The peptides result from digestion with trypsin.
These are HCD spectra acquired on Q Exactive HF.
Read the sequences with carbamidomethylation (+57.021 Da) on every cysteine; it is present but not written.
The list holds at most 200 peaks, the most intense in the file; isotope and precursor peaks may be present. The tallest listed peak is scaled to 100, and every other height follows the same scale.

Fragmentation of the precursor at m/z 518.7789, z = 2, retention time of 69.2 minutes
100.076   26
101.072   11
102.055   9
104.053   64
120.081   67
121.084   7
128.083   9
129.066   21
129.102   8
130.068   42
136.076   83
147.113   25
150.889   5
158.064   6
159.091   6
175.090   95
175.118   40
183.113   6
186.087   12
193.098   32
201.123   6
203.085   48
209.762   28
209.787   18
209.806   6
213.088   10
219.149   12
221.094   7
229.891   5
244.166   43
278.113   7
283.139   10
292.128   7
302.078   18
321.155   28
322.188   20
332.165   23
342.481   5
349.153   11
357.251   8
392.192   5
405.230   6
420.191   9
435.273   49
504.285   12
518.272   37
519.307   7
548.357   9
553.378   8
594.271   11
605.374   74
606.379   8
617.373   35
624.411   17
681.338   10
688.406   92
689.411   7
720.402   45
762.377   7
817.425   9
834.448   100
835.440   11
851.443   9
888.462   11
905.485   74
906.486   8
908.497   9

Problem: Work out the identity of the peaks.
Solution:
a2: 101.072
M immonium: 104.053
b2: 129.066
y1-H2O: 129.102
Y immonium: 136.076
y1: 147.113
b3: 186.087
y2: 244.166
int(GGY): 278.113
int(GYA): 292.128
a4: 321.155
int(AIM[Oxidation]): 332.165
b4: 349.153
y3: 357.251
a5: 392.192
b5: 420.191
y4: 504.285
y5: 617.373
y6-CH4SO: 624.411
y6: 688.406
y6 isotope: 689.411
y7-NH3: 834.448
y8: 908.497

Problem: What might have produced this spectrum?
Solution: AGGYAIM[Oxidation]LPK
P(correct): 99%
Other contenders: none
Probable co-eluting peptide: MANDGIIFR, 2+, precursor 518.76. Ions: y1 175.118, b2 203.085, y2 322.188, y3 435.273, y4 548.357, y5 605.374, y6 720.402, y8 905.485